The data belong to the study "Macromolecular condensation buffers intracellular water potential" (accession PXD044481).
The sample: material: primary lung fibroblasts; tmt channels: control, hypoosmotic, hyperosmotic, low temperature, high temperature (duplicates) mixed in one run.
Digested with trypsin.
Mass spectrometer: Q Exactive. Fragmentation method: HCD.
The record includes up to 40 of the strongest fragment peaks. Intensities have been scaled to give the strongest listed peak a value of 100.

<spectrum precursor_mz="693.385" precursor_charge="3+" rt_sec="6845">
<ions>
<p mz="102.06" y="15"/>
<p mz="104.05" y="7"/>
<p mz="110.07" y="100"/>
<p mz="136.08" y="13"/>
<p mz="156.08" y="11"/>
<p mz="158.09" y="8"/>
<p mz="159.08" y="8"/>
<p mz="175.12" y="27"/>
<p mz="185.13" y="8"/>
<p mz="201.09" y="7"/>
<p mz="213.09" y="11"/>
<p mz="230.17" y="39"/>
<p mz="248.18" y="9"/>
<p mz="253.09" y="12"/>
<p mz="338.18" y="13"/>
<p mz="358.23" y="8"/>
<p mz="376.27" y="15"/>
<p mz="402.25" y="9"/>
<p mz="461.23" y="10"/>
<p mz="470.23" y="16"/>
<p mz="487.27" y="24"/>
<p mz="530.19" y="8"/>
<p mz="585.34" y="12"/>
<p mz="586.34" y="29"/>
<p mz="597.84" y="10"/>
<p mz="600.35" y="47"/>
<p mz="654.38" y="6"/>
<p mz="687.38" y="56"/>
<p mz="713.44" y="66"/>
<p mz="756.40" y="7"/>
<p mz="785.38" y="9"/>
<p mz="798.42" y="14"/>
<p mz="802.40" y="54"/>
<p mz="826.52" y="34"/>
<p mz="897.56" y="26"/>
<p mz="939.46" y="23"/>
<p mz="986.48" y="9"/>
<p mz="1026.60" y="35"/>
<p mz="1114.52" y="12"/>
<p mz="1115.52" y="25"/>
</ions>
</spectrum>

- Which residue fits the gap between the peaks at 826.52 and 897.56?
  Taking the difference yields 71.04, in agreement with alanine (A), residue mass 71.04.

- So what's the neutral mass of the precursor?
  A neutral mass of 2077.133 Da follows from (m/z − 1.00728) × 3.

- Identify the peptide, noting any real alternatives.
  [TMT6plex]-QELILAEIHN[Deamidated]GVEQVR
Certainty: 99%

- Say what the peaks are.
  102.06: imm(E)
110.07: imm(H)
158.09: y1-NH3
175.12: y1
185.13: int LA
201.09: int AE
230.17: cleaved tag
253.09: int HN[Deamidated]
358.23: b1
402.25: y3
461.23: y8-H2O²⁺
470.23: y8²⁺
487.27: b2
600.35: b3
687.38: y6
713.44: b4
785.38: y7-NH3
802.40: y7
826.52: b5
897.56: b6
939.46: y8
1026.60: b7